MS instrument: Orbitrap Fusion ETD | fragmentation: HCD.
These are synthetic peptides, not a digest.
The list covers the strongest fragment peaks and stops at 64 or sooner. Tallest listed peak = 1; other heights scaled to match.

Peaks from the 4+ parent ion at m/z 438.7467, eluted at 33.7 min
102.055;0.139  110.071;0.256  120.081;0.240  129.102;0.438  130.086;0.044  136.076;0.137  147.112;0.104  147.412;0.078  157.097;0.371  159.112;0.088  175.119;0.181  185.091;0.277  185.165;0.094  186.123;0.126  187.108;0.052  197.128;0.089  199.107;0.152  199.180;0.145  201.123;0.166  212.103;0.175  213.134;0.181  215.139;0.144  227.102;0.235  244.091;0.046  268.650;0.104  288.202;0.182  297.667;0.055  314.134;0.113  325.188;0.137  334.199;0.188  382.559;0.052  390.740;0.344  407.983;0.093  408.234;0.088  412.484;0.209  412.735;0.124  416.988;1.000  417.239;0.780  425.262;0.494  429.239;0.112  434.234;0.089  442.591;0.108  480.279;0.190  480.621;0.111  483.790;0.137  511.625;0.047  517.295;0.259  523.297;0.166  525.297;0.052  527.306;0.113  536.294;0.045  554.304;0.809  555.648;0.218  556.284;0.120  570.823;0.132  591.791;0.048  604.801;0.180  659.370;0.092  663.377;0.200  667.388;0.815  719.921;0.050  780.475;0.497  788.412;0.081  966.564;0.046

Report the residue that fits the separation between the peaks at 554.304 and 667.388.
The distance between the peaks is 113.084, which fits the residue mass of leucine or isoleucine (L/I), 113.084.

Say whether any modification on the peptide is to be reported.
No, nothing to report.

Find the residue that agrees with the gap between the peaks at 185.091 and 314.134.
Here the gap is 129.043, a match for glutamate (E) with its residue mass of 129.043.

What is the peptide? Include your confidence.
SPELGKSSSVLLEHLR 0.99

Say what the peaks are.
102.06 (imm. E), 110.07 (imm. H), 157.10 (a2+), 159.11 (int SV-CO), 175.12 (y1+), 185.09 (b2+), 186.12 (int GK), 187.11 (int SV), 199.11 (int PE-CO), 213.13 (y3++), 227.10 (int PE), 268.65 (y4-H2O++), 288.20 (y2+), 297.67 (b6-H2O++), 314.13 (b3+), 325.19 (y5-H2O++), 334.20 (y5++), 390.74 (y6++), 408.23 (y3-NH3+), 416.99 (y15++++), 417.24 (y15++++ iso1), 425.26 (y3+), 442.59 (y12+++), 480.28 (y13+++), 480.62 (y13+++ iso1), 483.79 (y8++), 523.30 (y14+++), 525.30 (int PELGK), 527.31 (y9++), 536.29 (y4-H2O+), 554.30 (y4+), 555.65 (y15+++), 570.82 (y10++), 663.38 (y12++), 667.39 (y5+), 719.92 (y13++), 780.48 (y6+), 966.56 (y8+)